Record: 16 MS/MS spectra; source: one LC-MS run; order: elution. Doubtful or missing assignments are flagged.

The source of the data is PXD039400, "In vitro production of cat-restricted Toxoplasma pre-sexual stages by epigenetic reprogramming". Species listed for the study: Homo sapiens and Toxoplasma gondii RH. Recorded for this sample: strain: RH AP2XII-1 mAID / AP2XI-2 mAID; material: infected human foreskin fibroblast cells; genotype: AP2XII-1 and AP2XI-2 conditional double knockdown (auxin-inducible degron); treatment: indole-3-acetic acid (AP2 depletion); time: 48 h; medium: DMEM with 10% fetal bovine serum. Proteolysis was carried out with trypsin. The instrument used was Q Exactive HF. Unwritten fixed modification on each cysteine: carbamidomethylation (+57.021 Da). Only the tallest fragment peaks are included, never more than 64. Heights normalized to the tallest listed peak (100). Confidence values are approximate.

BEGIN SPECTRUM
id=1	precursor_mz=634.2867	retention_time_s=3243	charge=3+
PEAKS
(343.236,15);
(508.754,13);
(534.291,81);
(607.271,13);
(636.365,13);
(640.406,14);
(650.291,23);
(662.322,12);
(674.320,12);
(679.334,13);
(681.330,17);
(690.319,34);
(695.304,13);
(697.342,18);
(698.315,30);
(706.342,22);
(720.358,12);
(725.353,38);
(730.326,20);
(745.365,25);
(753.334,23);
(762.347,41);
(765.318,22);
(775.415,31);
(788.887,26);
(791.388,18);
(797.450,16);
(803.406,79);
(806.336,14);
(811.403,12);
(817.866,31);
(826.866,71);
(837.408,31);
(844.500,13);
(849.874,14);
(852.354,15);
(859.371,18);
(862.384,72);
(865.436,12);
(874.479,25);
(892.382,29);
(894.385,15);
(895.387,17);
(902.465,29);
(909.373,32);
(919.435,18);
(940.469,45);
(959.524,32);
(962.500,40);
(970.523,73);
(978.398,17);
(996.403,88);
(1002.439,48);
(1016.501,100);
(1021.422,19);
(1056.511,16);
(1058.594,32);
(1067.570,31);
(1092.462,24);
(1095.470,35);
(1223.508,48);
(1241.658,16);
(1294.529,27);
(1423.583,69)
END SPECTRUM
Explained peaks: y12++ 730.326 | y15++ 894.385 | y12-CH4SO++ 698.315 | y14-H2O++ 849.874 | y15-CH4SO++ 862.384
Assignment: LAEQAERYDEM[Oxidation]AEAMK (prob. 0.45) or LAEQAERYDEMAEAM[Oxidation]K (prob. 0.15) or none of these (prob. 0.40)
Localization is not certain.

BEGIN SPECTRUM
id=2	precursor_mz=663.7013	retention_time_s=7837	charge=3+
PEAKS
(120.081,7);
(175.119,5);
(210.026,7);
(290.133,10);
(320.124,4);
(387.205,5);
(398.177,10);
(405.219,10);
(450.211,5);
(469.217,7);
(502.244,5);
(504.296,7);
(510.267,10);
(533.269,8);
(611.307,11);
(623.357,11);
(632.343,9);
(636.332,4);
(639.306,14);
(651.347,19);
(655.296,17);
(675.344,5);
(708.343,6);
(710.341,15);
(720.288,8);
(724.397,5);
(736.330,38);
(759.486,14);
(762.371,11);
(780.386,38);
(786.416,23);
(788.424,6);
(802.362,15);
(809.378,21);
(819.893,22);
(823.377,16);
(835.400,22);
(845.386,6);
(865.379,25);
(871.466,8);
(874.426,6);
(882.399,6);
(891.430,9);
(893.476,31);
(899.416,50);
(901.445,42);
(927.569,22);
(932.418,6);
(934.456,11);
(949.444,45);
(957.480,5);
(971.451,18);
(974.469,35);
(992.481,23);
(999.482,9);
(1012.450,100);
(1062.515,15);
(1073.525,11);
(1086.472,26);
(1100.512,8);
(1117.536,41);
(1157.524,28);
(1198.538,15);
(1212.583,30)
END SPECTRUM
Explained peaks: y6 736.330 | y7 835.400 | y8 949.444 | y9 1062.515 | b6 759.486 | b8 927.569 | b15++ 871.466 | y8-NH3 932.418 | imm(F) 120.081
Assignment: KKELLFPAINVNDCVTK (prob. 0.90)

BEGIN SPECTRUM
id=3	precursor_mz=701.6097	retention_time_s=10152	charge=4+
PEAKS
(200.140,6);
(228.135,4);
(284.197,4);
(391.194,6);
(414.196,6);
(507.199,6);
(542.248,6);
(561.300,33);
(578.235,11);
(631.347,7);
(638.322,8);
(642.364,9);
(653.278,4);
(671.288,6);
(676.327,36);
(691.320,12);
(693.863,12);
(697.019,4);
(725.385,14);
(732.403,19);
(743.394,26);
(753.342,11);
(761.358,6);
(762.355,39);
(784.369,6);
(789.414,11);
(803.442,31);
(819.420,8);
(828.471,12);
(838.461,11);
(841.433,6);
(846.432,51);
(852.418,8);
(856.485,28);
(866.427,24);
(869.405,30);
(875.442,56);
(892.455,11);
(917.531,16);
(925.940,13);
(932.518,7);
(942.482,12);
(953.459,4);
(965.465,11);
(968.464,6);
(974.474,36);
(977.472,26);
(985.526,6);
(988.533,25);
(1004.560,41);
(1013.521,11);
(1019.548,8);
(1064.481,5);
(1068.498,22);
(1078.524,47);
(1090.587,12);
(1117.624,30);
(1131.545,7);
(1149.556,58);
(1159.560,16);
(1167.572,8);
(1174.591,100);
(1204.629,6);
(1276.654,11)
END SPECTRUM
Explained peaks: y3 391.194 | y5 561.300 | y6 676.327 | y7 789.414 | y8 846.432 | y9 977.472 | y10 1078.524 | y11 1149.556 | y14++ 761.358 | y16++ 869.405 | y17++ 925.940 | y18++ 974.474 | b7 743.394 | b8 856.485 | y11-H2O 1131.545 | y18-H2O++ 965.465 | b7-H2O 725.385 | b8-H2O 838.461 | b15-NH3++ 819.420 | internal KA 200.140 | internal PLTDD 542.248 | internal PLTDDE 671.288
Assignment: VDKGLETLPLTDDEKATMGLDGLSER (prob. 0.99)
Likely interfering peptide: NIGEIIALAGCDR (2+), giving b2 228.135 | b4 414.196 | y4 507.199 | y5 578.235 | y6 691.320 | y7 762.355 | y8 875.442 | y9 988.533 | y11 1174.591

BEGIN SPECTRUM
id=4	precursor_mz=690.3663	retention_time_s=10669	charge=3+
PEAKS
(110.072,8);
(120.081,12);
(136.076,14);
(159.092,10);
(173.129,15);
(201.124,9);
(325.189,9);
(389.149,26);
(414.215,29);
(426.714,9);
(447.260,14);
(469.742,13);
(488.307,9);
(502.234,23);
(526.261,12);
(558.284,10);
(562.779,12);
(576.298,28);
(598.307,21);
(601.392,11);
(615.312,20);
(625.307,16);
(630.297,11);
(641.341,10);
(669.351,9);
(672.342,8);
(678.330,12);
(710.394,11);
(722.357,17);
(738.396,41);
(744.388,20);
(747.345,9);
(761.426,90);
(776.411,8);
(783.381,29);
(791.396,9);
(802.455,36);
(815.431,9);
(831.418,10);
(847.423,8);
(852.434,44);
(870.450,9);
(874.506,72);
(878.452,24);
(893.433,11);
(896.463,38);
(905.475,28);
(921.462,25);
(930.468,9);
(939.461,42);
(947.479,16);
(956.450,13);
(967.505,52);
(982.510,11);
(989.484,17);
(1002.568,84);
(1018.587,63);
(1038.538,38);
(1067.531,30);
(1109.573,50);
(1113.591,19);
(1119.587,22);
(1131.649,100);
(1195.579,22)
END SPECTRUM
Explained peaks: y4 488.307 | y5 601.392 | y6 761.426 | y7 874.506 | y9 1002.568 | b3 414.215 | b5 625.307 | b6 738.396 | b7 852.434 | b7++ 426.714 | b8 939.461 | b9 1067.531 | b10++ 562.779 | b11 1195.579 | b11++ 598.307 | b14++ 791.396 | y6-NH3 744.388 | y10-NH3 1113.591 | b8-H2O 921.462 | b16-H2O++ 896.463 | a6 710.394 | internal PNI 325.189 | internal CLD 389.149 | internal ICLD 502.234 | internal PNINS 526.261 | imm(H) 110.072 | imm(Y) 136.076
Assignment: IYHPNINSQGAICLDILK (prob. 0.99)

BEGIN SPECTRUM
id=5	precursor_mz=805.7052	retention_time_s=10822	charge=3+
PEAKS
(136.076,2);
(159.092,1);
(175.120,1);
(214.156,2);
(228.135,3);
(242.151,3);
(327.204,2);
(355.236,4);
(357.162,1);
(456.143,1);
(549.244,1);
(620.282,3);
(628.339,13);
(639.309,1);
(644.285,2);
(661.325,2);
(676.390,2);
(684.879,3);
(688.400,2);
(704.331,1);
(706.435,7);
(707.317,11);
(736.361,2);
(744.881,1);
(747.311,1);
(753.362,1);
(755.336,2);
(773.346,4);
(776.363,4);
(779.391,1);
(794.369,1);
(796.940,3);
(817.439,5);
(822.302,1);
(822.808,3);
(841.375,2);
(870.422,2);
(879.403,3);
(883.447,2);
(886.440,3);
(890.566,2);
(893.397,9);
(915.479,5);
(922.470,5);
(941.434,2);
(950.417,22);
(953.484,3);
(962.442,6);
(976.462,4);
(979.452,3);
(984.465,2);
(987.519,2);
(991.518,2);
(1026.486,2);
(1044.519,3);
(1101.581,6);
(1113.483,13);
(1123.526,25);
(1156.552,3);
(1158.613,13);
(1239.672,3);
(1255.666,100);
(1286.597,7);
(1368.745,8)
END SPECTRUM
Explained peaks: y1 175.120 | y4 549.244 | y5 620.282 | y6 707.317 | y7 893.397 | y8 950.417 | y9 1113.483 | b7 773.346 | b8 886.440 | b7-H2O 755.336 | imm(Y) 136.076 | imm(W) 159.092
Assignment: ITDSPCVLVTSEYGWSANMER (prob. 0.90)
Likely interfering peptide: QLLPGGGAVEAELSLR (2+), giving b2 242.151 | b3 355.236 | y6 688.400 | y7 817.439 | y12 1158.613 | y13 1255.666 | y14 1368.745

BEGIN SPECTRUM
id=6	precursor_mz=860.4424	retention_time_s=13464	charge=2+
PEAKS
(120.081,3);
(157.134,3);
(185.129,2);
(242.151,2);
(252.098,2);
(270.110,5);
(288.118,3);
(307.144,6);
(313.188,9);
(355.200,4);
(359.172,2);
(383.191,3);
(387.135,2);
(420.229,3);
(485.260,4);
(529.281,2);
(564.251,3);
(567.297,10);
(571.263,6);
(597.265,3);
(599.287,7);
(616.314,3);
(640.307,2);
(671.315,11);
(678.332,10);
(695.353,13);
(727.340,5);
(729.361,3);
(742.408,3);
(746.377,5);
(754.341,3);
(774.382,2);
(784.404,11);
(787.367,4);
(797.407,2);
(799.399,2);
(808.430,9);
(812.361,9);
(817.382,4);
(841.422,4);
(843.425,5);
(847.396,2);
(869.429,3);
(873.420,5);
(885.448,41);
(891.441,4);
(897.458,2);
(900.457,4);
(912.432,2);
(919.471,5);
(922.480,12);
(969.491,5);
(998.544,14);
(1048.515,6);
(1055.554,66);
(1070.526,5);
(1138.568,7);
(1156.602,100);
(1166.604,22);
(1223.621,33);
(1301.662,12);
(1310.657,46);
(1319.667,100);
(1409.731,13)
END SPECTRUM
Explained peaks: y5 671.315 | y6 784.404 | y7 885.448 | y8 998.544 | y9 1055.554 | y10 1156.602 | y11 1319.667 | b3 288.118 | y4-NH3 597.265 | y11-H2O 1301.662 | b3-H2O 270.110 | b4-H2O 383.191 | imm(F) 120.081
Assignment: EASIYTGITLGEYFR (prob. 0.90)

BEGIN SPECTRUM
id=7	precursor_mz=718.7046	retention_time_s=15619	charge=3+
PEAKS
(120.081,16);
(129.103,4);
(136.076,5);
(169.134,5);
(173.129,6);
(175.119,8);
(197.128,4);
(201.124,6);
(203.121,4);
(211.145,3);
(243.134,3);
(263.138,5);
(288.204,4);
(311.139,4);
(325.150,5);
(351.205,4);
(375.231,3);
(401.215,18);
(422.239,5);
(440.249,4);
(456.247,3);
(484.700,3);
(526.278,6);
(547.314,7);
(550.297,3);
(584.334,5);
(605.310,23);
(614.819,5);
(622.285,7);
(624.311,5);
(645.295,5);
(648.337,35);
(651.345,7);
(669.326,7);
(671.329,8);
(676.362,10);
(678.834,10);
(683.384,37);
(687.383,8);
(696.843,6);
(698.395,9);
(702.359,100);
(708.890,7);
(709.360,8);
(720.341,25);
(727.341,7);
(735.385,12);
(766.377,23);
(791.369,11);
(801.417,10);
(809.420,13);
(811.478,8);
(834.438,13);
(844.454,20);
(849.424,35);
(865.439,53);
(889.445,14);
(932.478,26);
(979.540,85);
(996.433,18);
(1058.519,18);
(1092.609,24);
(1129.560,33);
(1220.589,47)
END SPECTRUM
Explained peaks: y1 175.119 | y3 401.215 | y5 605.310 | y6 702.359 | y7 849.424 | b2 201.124 | b5-H2O 440.249 | a2 173.129 | imm(F) 120.081
Assignment: SLIGSIVLSGGSSM[Oxidation]FPGFPER (prob. 0.90)
Likely interfering peptide: EAAAILVDEFLSR (2+), giving b5 456.247 | y5 651.345 | y6 766.377 | y7 865.439

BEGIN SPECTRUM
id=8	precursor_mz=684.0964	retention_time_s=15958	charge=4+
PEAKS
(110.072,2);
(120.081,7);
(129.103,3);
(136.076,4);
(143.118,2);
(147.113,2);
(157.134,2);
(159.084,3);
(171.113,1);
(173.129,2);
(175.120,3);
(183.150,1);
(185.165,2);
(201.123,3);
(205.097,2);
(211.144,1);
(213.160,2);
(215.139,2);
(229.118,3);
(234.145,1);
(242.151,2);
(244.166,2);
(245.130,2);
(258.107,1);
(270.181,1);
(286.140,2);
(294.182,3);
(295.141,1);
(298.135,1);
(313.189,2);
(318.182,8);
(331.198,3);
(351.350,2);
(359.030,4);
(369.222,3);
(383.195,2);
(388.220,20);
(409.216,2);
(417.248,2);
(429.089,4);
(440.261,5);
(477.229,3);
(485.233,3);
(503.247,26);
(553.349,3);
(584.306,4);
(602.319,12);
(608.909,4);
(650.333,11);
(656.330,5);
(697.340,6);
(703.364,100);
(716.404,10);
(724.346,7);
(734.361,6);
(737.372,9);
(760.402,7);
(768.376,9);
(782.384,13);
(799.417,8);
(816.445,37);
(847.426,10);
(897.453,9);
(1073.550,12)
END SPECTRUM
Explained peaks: y1 147.113 | y2 234.145 | y3 331.198 | y4 388.220 | y5 503.247 | y6 602.319 | y7 703.364 | y8 816.445 | b2 205.097 | b3 318.182 | b4 417.248 | b7 716.404 | y1-H2O 129.103 | y3-H2O 313.189 | y5-H2O 485.233 | y6-H2O 584.306 | y8-NH3 799.417 | internal GI-CO 143.118 | internal GI 171.113 | internal TV-CO 173.129 | internal IV-CO 185.165 | internal TV 201.123 | internal IV 213.160 | internal LT 215.139 | internal VE 229.118 | internal QL 242.151 | internal GIV 270.181 | internal VEG 286.140 | imm(H) 110.072 | imm(F) 120.081
Assignment: FGIVEGLMTTVHAM[Oxidation]TANQLTVDGPSK (prob. 0.65) or FGIVEGLM[Oxidation]TTVHAMTANQLTVDGPSK (prob. 0.35)
Localization is not certain.

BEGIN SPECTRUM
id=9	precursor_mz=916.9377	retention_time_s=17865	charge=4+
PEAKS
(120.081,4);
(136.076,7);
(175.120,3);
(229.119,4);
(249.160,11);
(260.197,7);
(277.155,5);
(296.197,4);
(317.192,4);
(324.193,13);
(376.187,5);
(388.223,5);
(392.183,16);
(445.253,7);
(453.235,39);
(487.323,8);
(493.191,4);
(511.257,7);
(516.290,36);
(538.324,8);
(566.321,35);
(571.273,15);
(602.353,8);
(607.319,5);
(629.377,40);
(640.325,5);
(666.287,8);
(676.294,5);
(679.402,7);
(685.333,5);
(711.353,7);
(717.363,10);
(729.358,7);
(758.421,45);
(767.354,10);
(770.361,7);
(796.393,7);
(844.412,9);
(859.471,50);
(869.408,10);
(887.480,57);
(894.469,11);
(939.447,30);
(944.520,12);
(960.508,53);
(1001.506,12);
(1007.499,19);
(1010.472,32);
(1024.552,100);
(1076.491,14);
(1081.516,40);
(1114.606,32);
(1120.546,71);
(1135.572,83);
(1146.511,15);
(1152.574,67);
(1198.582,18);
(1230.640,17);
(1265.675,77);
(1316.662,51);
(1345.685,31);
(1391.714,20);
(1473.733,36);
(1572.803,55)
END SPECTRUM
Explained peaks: y1 175.120 | y3 317.192 | y4 445.253 | y5 516.290 | y6 629.377 | y7 758.421 | y8 859.471 | y9 960.508 | y10 1120.546 | y12 1316.662 | b2 277.155 | b3 392.183 | a2 249.160 | internal DFL 376.187 | imm(F) 120.081 | imm(Y) 136.076
Assignment: LYDFLGDSWGLLM[Oxidation]SHPHDFTPVCTTELAQAAR (prob. 0.90)

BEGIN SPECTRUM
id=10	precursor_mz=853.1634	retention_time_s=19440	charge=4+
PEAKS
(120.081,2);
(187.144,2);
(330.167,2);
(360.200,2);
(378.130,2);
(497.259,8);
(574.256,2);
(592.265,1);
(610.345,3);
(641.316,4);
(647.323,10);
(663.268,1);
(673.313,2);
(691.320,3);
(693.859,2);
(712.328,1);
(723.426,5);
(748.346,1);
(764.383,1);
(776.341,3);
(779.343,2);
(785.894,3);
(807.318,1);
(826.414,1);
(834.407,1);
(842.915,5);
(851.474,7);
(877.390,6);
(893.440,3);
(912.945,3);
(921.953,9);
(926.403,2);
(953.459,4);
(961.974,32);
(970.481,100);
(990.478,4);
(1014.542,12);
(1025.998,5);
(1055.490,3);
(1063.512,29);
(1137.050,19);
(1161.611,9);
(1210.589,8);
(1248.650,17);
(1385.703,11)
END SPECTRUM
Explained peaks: y3 360.200 | y4 497.259 | y5 610.345 | y6 723.426 | y7 851.474 | y8 1014.542 | y9 1161.611 | y10 1248.650 | y11 1385.703 | y13++ 785.894 | y14++ 842.915 | y15++ 893.440 | y16++ 921.953 | y17++ 970.481 | y17+++ 647.323 | y19++ 1063.512 | y20++ 1137.050 | y21++ 1210.589 | b3 330.167 | b5 592.265 | b6 691.320 | b7 748.346 | b8 877.390 | b9 990.478 | y14-NH3++ 834.407 | y16-H2O++ 912.945 | y17-NH3++ 961.974 | y18-H2O++ 1025.998 | b5-H2O 574.256 | b6-H2O 673.313 | a2 187.144 | internal DFD 378.130 | imm(F) 120.081
Assignment: TLDFDVGEIFFGEPGTNGQHSFYQLIHQGR (prob. 0.99)

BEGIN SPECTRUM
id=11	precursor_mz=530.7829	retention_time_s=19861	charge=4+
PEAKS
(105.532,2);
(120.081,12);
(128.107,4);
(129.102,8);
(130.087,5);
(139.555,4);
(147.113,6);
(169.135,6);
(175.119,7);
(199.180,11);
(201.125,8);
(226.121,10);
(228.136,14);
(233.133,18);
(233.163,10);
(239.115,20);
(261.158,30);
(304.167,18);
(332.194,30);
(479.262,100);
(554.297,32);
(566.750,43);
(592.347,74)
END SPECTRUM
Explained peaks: y1 147.113 | y2 261.158 | y3 332.194 | y4 479.262 | y5 592.347 | b9++ 566.750 | y1-H2O 129.102 | y1-NH3 130.087 | a2 233.133 | internal LN 228.136 | imm(F) 120.081
Assignment: M[Oxidation]LNEDELRDAVLLIFANK (prob. 0.90)

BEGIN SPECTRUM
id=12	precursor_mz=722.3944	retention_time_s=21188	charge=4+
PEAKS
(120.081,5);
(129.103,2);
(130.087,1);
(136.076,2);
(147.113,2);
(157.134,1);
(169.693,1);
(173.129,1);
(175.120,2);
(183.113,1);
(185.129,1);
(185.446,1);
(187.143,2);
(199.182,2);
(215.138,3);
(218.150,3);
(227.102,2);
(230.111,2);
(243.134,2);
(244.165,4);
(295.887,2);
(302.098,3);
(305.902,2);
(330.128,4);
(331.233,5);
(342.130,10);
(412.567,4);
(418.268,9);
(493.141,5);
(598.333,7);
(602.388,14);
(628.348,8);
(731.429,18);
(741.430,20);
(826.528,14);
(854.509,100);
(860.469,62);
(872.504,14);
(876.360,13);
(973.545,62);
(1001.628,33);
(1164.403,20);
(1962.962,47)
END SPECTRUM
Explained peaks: y1 147.113 | y2 218.150 | y3 331.233 | y4 418.268 | y6 602.388 | y7 731.429 | y8 860.469 | y9 973.545 | b5 628.348 | b6 741.430 | b7 854.509 | y1-H2O 129.103 | y1-NH3 130.087 | internal AL-CO 157.134 | internal AL 185.129 | internal LE-CO 215.138 | internal PE 227.102 | internal LE 243.134 | internal EEA 330.128 | internal PED 342.130 | imm(F) 120.081
Assignment: RKVEDLLPEDFSTQAALLEEALSIAK (prob. 0.90)

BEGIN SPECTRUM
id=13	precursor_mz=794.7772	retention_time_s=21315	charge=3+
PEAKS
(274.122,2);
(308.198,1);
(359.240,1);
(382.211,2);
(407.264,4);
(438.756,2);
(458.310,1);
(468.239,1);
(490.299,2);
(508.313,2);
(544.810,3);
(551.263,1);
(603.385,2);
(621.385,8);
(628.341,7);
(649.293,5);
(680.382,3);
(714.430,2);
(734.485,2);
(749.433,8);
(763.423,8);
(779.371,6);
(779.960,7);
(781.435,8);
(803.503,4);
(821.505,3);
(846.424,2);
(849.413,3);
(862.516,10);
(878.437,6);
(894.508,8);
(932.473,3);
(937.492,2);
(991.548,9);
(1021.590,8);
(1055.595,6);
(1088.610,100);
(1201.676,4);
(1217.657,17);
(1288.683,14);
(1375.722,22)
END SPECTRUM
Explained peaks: y3 359.240 | y4 458.310 | y6 749.433 | y7 862.516 | y9 1088.610 | y9++ 544.810 | y10 1217.657 | y11 1288.683 | y12 1375.722 | b2 274.122 | b6 680.382 | b7 781.435 | b8 894.508 | b7-H2O 763.423 | internal PPL 308.198 | internal PPLV 407.264 | internal PPLVT 508.313
Assignment: LCPPLVTLLSAEPEIQYVALR (prob. 0.99)

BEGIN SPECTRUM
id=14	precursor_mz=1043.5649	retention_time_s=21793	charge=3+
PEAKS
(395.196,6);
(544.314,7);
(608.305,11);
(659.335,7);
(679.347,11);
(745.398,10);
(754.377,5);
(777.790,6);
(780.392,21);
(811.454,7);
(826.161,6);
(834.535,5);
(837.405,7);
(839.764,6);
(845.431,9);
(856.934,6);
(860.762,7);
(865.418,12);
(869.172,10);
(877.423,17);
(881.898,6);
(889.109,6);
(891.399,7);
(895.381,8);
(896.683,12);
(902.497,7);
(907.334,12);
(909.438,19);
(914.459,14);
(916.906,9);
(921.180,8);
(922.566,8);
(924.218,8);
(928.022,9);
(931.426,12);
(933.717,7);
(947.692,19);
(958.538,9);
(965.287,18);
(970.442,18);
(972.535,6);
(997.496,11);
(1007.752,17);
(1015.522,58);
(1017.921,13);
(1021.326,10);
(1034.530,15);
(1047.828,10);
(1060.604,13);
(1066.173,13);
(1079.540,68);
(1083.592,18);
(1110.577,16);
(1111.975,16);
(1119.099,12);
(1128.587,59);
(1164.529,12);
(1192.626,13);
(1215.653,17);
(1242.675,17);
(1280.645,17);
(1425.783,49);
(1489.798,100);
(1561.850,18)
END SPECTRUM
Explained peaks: y3 395.196 | y6 608.305 | y7 679.347 | y8 780.392 | y9 909.438 | y11 1079.540 | y12 1192.626 | y15 1489.798 | y15++ 745.398 | b7 659.335 | b11 1128.587 | y9-CH4SO 845.431 | y13-CH4SO 1215.653 | b10-H2O 997.496 | b11-H2O 1110.577
Assignment: GVTSSQVQDLLLLDVAPLSLGLETAGGVM[Oxidation]TK (prob. 0.90)

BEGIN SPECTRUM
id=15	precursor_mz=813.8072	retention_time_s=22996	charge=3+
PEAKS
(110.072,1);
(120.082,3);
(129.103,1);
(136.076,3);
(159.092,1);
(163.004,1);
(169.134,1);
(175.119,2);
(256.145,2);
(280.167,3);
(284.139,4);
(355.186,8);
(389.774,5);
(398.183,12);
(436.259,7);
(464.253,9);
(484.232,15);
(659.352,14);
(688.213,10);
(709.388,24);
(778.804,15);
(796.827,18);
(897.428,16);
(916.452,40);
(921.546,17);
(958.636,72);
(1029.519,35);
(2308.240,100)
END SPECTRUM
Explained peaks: y8 958.636 | b8 709.388 | b10 921.546 | y1-H2O 129.103 | b5-H2O 464.253 | internal PWN 398.183 | imm(Y) 136.076 | imm(W) 159.092
Assignment: EPVGVVAGIVPWNYPLYLLVLK (prob. 0.60) or none of these (prob. 0.40)

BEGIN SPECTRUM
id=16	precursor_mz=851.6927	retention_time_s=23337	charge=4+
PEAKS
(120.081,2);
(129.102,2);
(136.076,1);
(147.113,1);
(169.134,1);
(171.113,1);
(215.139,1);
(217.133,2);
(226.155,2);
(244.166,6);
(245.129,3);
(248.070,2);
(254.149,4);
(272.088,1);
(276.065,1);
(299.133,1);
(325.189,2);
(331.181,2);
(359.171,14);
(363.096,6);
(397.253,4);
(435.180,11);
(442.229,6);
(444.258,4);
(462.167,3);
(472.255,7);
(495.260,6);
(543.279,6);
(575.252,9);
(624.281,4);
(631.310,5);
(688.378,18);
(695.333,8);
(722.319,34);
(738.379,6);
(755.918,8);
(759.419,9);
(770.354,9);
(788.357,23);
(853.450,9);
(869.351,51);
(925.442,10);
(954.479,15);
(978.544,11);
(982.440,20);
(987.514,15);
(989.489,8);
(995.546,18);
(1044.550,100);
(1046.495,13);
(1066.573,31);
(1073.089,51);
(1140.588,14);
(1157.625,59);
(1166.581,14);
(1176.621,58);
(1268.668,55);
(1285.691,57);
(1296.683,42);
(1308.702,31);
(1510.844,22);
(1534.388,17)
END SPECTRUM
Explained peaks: y1 147.113 | y2 244.166 | y6 759.419 | y8 995.546 | y9 1066.573 | y11 1296.683 | y13 1510.844 | y13++ 755.918 | y19++ 1073.089 | y23++ 1308.702 | b2 248.070 | b3 363.096 | b4 462.167 | b8 788.357 | y1-H2O 129.102 | y2-H2O 226.155 | b8-H2O 770.354 | internal GVP 254.149 | internal PFN 359.171 | internal PFNI 472.255 | imm(F) 120.081 | imm(Y) 136.076
Assignment: SCDVGLGVPFNIASYSLLTLMVAHVCNLKPK (prob. 0.90)
Likely interfering peptide: VAM[Oxidation]QEFM[Oxidation]IAPVGASTIQEAIQIGAEVYQHLK (4+), giving b2 171.113 | y3 397.253 | b5 575.252 | y5 688.378 | b6 722.319 | b7 869.351 | b8 982.440 | y9 1044.550 | y10 1157.625 | y11 1285.691